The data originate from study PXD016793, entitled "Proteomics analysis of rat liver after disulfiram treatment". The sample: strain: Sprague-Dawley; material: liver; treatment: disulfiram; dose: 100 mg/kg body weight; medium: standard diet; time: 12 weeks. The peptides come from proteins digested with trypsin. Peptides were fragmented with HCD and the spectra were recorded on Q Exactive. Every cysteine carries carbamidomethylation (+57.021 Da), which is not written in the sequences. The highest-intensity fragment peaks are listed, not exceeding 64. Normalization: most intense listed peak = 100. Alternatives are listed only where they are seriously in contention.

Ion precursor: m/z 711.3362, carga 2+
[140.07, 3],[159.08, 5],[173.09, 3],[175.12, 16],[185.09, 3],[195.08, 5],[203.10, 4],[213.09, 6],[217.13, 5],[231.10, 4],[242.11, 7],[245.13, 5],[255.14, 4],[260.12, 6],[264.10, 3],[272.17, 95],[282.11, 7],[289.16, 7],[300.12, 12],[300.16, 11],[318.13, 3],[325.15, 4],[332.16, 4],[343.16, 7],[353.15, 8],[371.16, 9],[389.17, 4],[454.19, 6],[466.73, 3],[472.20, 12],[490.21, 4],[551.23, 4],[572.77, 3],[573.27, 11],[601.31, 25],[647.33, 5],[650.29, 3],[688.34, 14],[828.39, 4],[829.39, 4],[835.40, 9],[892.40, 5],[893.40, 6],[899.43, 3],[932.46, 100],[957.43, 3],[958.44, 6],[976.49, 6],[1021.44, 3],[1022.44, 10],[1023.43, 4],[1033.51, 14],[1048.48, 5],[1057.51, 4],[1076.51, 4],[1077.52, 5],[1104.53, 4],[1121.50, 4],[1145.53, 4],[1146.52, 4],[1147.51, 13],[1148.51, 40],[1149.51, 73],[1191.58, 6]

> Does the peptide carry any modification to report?
No, none to report.

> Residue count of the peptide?
A total of 14 residues.

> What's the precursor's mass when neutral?
Evaluating 2 × (m/z − 1.00728) gives 1420.658 Da.

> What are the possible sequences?
ETSATPFSPGASNR [99%]

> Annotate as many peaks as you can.
175.12 → y1
203.10 → a2
213.09 → b2-H2O
231.10 → b2
242.11 → int(SPG)
260.12 → int(TSA)
289.16 → y2
300.12 → b3-H2O
318.13 → b3
332.16 → int(PFS)
371.16 → b4-H2O
389.17 → b4
466.73 → y9++
472.20 → b5-H2O
490.21 → b5
601.31 → y6
688.34 → y7
835.40 → y8
932.46 → y9
957.43 → b10-H2O
1033.51 → y10
1191.58 → y12
Probably mixed in: ADIVENQVM[+15.9949]DNR (2+), giving b3 300.16, y4 551.23, y5 650.29, y7 892.40, y8 1021.44